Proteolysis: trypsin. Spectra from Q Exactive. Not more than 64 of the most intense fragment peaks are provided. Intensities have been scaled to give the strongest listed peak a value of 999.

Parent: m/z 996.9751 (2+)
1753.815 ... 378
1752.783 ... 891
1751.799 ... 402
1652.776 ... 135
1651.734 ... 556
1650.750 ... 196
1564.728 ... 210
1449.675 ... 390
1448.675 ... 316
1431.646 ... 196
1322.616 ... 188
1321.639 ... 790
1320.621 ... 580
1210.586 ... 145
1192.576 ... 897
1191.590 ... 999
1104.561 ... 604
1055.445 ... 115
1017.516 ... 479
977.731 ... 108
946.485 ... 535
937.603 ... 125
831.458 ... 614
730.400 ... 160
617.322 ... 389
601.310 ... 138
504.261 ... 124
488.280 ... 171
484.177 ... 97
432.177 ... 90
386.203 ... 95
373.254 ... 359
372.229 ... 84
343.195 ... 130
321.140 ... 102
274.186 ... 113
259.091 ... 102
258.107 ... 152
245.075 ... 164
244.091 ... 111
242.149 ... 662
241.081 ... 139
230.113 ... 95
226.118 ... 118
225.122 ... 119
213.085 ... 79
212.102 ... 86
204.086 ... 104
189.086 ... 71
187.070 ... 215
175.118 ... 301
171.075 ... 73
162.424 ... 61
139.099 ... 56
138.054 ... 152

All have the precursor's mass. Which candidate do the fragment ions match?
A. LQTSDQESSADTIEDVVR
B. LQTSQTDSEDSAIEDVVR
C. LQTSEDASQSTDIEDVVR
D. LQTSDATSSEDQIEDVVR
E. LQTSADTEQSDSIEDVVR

Answer A: LQTSDQESSADTIEDVVR. The counts of b and y ions that match are 17 for A, 10 for B, 11 for C, 11 for D and 10 for E.

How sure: secure, 99%
Assigned peaks: 175.118 y1, 274.186 y2, 373.254 y3, 488.280 y4, 617.322 y5, 730.400 y6, 831.458 y7, 946.485 y8, 1017.516 y9, 1104.561 y10, 1191.590 y11, 1320.621 y12, 1448.675 y13, 1650.750 y15, 1751.799 y16, 242.149 b2, 343.195 b3, 1431.646 y13-NH3, 225.122 b2-NH3, 171.075 internal TS-H2O, 187.070 internal AD, 189.086 internal TS, 212.102 internal QT-H2O, 230.113 internal QT, 244.091 internal DQ, 245.075 internal ED, 258.107 internal QE, 1449.675 y13 isotope